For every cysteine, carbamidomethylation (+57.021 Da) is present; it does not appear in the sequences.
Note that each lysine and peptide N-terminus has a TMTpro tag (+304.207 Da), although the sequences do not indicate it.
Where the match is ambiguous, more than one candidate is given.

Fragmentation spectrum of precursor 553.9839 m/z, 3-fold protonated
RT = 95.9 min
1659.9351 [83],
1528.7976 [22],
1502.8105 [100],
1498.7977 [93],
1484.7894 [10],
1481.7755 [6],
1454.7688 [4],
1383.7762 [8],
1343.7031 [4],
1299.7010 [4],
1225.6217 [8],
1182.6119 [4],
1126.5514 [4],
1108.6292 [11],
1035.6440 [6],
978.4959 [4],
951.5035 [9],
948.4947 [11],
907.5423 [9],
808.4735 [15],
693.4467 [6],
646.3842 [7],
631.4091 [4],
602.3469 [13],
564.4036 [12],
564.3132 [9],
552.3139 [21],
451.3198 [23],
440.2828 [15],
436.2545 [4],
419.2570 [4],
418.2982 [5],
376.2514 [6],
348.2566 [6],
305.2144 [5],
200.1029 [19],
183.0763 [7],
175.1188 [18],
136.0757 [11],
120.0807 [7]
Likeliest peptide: IVNLLNDLYTR and a sodium ion in place of a proton (+21.982 Da), position not fixed by the fragments (tentative, 40%)
Measured neutral mass: 1658.930 Da
Marked peaks: 1659.9351 -> precursor, 552.3139 -> y4, 175.1188 -> y1, 136.0757 -> Y immonium, 1108.6292 -> b7, 1225.6217 -> y10-NH3, 418.2982 -> b1, 305.2144 -> tag ion, 631.4091 -> b3, 1126.5514 -> y9-NH3

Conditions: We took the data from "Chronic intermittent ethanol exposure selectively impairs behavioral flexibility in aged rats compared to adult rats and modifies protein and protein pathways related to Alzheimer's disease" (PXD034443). Sampled organism(s): Rattus norvegicus. The sample: material: hippocampus; time: aged (70 weeks old at start); tmt mix: ethanol gavage and water gavage rats; fraction: 22. Proteolytic enzyme: trypsin. The experiment used Q Exactive HF as its mass spectrometer.